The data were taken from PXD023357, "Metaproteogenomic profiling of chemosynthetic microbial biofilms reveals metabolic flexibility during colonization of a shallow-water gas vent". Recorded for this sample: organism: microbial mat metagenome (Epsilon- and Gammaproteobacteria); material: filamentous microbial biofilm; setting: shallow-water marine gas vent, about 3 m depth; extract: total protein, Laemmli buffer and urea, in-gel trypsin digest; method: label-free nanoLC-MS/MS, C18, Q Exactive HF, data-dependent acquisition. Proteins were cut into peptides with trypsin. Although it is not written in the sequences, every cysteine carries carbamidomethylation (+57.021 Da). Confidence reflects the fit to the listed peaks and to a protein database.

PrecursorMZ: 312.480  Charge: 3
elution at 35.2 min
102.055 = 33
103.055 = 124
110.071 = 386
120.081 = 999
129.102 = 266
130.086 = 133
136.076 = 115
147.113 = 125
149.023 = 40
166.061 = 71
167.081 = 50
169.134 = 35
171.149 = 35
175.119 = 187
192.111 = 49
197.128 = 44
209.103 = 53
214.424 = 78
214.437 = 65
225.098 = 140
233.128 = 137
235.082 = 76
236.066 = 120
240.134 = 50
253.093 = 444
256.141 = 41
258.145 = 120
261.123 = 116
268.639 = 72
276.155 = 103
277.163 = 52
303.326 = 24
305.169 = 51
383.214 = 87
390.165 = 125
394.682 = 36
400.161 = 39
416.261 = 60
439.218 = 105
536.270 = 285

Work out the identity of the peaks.
147.113 -> y1; 276.155 -> y2; 439.218 -> y3; 536.270 -> y4; 268.639 -> y4(2+); 394.682 -> y6(2+); 400.161 -> b3; 129.102 -> y1-H2O; 130.086 -> y1-NH3; 258.145 -> y2-H2O; 225.098 -> int. DH-CO; 233.128 -> int. PY-CO; 253.093 -> int. DH; 261.123 -> int. PY; 390.165 -> int. PYE; 102.055 -> E immonium; 110.071 -> H immonium; 120.081 -> F immonium; 136.076 -> Y immonium

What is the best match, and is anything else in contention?
FDHPYEK
P(correct): 99%

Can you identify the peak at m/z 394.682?
m/z 394.682 is identified as y6(2+), representing the last 6 residues (DHPYEK), charge 2+.